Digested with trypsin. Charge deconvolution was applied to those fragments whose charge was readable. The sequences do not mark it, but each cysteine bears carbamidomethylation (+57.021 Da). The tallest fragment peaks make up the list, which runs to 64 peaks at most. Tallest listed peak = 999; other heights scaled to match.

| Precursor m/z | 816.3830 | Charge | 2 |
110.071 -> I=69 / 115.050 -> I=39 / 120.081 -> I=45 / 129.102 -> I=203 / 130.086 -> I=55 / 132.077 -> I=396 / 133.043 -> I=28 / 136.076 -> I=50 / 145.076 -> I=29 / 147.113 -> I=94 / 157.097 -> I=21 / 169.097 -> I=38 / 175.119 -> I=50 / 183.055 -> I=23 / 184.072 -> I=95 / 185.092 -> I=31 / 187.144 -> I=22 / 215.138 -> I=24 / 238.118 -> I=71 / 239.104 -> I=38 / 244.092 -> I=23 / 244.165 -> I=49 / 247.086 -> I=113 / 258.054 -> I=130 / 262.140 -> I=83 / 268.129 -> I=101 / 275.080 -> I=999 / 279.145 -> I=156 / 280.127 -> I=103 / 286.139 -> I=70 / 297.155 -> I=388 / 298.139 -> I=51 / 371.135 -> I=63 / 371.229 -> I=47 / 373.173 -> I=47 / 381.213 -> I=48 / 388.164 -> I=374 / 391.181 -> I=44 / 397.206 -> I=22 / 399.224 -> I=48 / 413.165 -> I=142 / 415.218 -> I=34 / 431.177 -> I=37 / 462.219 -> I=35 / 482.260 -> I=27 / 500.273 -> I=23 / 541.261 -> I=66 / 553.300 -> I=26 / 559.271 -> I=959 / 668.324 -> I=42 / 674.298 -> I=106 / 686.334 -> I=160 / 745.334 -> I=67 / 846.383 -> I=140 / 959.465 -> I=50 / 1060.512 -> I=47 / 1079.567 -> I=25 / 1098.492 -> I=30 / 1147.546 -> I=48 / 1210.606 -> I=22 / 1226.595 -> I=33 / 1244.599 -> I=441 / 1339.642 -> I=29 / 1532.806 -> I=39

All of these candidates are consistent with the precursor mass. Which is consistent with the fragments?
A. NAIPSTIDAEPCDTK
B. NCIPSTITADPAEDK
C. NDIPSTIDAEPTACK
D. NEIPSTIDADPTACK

Option B: NCIPSTITADPAEDK. b and y ion matches: 1 for A, 15 for B, 1 for C and 3 for D.

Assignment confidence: 99%
Peaks accounted for: 275.080: b2 | 559.271: y5 | 1244.599: y12 | 388.164: b3 | 129.102: y1-H2O | 413.165: DPAE internal | 846.383: y8 | 258.054: b2-NH3 | 247.086: a2 | 674.298: y6 | 280.127: PAE-H2O internal | 268.129: PST-H2O internal | 147.113: y1 | 262.140: y2 | 286.139: PST internal | 745.334: y7 | 541.261: y5-H2O | 371.135: b3-NH3 | 130.086: y1-NH3 | 298.139: PAE internal | 959.465: y9 | 399.224: IPST internal | 1147.546: y11 | 1060.512: y10 | 373.173: y7 2+ | 391.181: y3 | 169.097: PA internal | 462.219: y4 | 1226.595: y12-H2O | 185.092: PS internal | 133.043: C(cam) immonium | 215.138: TI internal | 500.273: PSTIT internal | 187.144: TI-CO internal | 157.097: PS-CO internal